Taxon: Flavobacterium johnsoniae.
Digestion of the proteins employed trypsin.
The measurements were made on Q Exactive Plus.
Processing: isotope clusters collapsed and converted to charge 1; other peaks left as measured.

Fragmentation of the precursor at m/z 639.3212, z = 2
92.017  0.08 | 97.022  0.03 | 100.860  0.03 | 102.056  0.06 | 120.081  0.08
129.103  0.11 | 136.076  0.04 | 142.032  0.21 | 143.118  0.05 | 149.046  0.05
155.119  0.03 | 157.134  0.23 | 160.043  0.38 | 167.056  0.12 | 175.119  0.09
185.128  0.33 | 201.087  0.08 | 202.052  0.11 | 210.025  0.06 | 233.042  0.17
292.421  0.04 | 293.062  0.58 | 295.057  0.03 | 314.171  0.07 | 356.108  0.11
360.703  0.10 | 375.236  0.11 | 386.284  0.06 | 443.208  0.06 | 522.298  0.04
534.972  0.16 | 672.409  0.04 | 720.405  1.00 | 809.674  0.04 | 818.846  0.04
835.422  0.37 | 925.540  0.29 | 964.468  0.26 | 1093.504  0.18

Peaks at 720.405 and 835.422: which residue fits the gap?
Spacing 115.017 -> aspartate (D), residue mass 115.027.

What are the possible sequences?
LAEEDPTFTVR (99%)

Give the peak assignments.
175.119,y1 +R
375.236,y3 +TV
522.298,y4 +F
720.405,y6 +PT
360.703,y6++
835.422,y7 +D
964.468,y8 +E
1093.504,y9 +E
185.128,b2 +LA
314.171,b3 +E
443.208,b4 +E
157.134,a2
201.087,internal AE
102.056,imm E
120.081,imm F

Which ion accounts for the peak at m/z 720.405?
Assignment for m/z 720.405: y6, i.e. the last 6 residues (PTFTVR), charge 1+.

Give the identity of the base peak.
For m/z 720.405, the assignment is y6: the last 6 residues (PTFTVR), charge 1+.